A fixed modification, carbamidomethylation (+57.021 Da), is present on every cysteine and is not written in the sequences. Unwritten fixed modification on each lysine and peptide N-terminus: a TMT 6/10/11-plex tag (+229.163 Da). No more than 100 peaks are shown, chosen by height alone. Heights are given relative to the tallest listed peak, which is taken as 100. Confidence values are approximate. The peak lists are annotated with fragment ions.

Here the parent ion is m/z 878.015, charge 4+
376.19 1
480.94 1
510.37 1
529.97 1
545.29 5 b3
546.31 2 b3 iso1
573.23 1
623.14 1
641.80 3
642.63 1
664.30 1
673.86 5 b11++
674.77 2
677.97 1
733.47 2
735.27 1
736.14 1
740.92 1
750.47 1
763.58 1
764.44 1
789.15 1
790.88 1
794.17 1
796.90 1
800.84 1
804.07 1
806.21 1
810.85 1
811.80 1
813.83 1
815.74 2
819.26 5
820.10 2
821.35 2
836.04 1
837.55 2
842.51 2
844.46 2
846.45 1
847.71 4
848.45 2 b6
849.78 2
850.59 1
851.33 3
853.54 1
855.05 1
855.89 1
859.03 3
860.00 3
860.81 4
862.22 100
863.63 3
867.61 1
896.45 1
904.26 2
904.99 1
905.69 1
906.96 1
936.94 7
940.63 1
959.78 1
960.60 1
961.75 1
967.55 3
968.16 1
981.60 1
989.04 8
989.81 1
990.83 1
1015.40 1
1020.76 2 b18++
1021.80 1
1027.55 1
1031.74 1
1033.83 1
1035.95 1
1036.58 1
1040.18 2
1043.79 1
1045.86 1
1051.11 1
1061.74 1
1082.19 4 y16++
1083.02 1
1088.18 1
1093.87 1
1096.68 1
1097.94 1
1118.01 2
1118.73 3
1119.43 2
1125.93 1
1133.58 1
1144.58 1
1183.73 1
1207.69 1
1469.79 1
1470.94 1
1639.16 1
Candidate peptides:
  VTDGVM(+15.99)VARGDLGIEIPAPEVLAVQKK, 99%
Theoretical neutral mass: 3508.0307 Da; Matched intensity: 8%

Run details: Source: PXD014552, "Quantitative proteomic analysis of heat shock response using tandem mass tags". Species: Saccharomyces cerevisiae. Reduction (TCEP), alkylation (iodoacetamide), chloroform-methanol cleanup, trypsin digestion, Sep-Pak desalting, TMT 2-plex labelling, basic-pH C18 fractionation into super-fractions, nano-LC C18 on Orbitrap Fusion/Lumos with CID MS2 ion trap and SPS-HCD MS3 (multinotch). Sample details: run type: fraction series; method: TMT 2-plex, multinotch SPS-MS3, Orbitrap Fusion; fraction: super-fraction 1. Fragment m/z values are accurate only to about 0.5.